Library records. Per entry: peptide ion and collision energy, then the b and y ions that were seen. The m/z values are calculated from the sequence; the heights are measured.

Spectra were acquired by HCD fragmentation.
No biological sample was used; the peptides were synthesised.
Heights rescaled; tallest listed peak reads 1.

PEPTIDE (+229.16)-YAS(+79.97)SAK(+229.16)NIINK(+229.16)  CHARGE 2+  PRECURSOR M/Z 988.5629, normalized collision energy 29
376.276(0.910) [y1]
393.234(0.700) [b1]
464.271(0.660) [b2]
490.319(1.000) [y2]
594.397(0.100) [y6^2+]
603.403(0.560) [y3]
629.916(0.140) [y7^2+]
673.432(0.590) [y8^2+]
687.365(0.140) [b8^2+]
716.487(0.310) [y4]
756.931(0.100) [y9^2+]
830.530(0.430) [y5]
1146.596(0.120) [b6]
1187.788(0.290) [y6]
1258.825(0.130) [y7]
1345.857(0.550) [y8]

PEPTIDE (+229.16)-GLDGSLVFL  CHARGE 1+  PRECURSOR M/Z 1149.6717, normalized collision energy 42
279.170(0.020) [y2]
287.192(0.570) [b1]
400.276(0.250) [b2]
515.303(1.000) [b3]
572.324(0.470) [b4]
659.356(0.900) [b5]
772.440(0.180) [b6]
871.509(0.030) [b7]

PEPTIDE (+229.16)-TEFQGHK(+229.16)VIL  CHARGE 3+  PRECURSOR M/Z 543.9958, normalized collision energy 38
132.102(0.042) [y1]
245.186(0.062) [y2]
331.218(0.125) [b1]
419.789(0.062) [y5^2+]
460.260(1.000) [b2]
465.238(0.917) [b6^2+]
512.329(0.104) [y7^2+]
607.329(0.646) [b3]
643.867(0.167) [b7^2+]
693.401(0.042) [b8^2+]
701.512(0.292) [y4]
735.387(0.417) [b4]
792.409(0.979) [b5]
838.571(0.042) [y5]
895.593(0.062) [y6]
929.468(0.042) [b6]